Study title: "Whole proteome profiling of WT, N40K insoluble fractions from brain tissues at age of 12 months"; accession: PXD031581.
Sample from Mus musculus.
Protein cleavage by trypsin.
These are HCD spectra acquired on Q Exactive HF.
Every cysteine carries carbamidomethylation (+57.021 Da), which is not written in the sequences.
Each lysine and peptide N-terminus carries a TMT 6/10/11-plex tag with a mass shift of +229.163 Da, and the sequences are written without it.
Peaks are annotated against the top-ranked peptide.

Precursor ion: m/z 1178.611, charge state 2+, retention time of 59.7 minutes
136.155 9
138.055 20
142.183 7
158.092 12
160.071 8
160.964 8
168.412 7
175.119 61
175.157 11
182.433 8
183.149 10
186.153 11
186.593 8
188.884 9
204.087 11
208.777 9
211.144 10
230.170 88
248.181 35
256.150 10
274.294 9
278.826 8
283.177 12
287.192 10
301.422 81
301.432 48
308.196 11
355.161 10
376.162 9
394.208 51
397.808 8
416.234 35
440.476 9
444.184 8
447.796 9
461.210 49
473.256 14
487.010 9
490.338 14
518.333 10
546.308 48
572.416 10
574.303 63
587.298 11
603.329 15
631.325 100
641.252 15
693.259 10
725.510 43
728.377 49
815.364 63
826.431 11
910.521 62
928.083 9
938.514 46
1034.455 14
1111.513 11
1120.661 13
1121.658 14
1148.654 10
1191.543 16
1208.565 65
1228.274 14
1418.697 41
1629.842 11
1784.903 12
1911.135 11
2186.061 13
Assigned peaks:
158.092  y1-NH3
175.119  y1
183.149  int PL-CO
211.144  int PL
230.170  intact tag
287.192  b1
308.196  int PPL
355.161  int PGAE
394.208  int PPAQ
416.234  b2
444.184  y5-NH3
461.210  y5
473.256  b3
518.333  int PPLPL
546.308  a4
574.303  b4
603.329  a5
631.325  b5
728.377  b6
815.364  y9
910.521  a8
938.514  b8
1111.513  y12
1120.661  a10
1121.658  a10 isotope
1148.654  b10
1191.543  y13-NH3
1208.565  y13
1418.697  y15
Peptide candidates:
* GEGTGPPLPLPPAQPGAEGGGDR: 99%
Modified residues: only the fixed ones | Elemental formula: C99[13C]4H163N28[15N]O34 | Monoisotopic mass: 2355.2022 Da | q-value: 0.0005 | Protein: ATPase family AAA domain-containing protein 3A (Atad3a, Q925I1) | Residues: 12-34 | Species: Mus musculus | Precursor neutral mass: 2355.207 Da